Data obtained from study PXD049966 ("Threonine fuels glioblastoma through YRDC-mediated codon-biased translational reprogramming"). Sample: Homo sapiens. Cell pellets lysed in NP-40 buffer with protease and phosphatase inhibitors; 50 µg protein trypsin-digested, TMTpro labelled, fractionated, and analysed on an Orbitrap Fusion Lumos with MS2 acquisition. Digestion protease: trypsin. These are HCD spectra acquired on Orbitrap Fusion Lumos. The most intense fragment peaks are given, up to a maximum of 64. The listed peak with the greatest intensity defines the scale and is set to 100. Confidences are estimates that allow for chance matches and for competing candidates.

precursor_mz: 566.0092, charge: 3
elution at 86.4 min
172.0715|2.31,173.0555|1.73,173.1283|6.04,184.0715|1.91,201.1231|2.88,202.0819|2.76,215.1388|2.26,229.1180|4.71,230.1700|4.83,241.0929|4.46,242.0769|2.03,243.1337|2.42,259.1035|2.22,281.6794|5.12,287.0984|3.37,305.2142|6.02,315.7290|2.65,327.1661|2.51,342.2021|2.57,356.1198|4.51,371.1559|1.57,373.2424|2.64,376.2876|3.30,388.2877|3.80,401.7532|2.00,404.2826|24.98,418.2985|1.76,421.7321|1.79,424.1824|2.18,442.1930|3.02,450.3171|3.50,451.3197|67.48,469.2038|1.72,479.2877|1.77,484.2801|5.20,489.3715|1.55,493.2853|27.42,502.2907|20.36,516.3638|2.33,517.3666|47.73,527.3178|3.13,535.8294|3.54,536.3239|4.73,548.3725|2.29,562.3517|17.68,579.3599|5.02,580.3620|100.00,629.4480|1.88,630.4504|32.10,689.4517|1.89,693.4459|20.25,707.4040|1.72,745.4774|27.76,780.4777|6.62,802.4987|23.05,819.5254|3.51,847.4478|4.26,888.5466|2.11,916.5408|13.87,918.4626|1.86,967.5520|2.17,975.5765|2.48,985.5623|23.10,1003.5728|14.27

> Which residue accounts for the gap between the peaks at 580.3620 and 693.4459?
Subtraction gives 113.0839, which matches the residue mass of leucine or isoleucine (L/I) (113.0841).

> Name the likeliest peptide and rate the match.
(tmtpro)-VILDGNSLEK(tmtpro)
Probability correct: 99%
Also possible: none in contention

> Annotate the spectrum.
172.0715 internal GN | 173.0555 internal DG | 173.1283 internal SL-CO | 184.0715 internal NS-H2O | 201.1231 internal SL | 202.0819 internal NS | 215.1388 internal LE-CO | 229.1180 internal LD | 241.0929 internal GNS-H2O | 243.1337 internal LE | 259.1035 internal GNS | 281.6794 y2-H2O^2 | 287.0984 internal DGN | 305.2142 intact tag | 342.2021 internal ILD | 376.2876 a1 | 404.2826 b1 | 451.3197 y1 | 489.3715 a2 | 517.3666 b2 | 562.3517 y2-H2O | 580.3620 y2 | 630.4504 b3 | 693.4459 y3 | 745.4774 b4 | 780.4777 y4 | 802.4987 b5 | 888.5466 a6 | 916.5408 b6 | 975.5765 a7 | 985.5623 b7-H2O | 1003.5728 b7

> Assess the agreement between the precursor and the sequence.
Against the calculated m/z of 566.0094, the error is -0.4 ppm.

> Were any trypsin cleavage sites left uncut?
Zero missed sites.

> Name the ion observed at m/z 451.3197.
The m/z 451.3197 peak is y1, meaning the last residue (K), charge 1+.

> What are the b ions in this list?
b1, b2, b3, b4, b5, b6 and b7.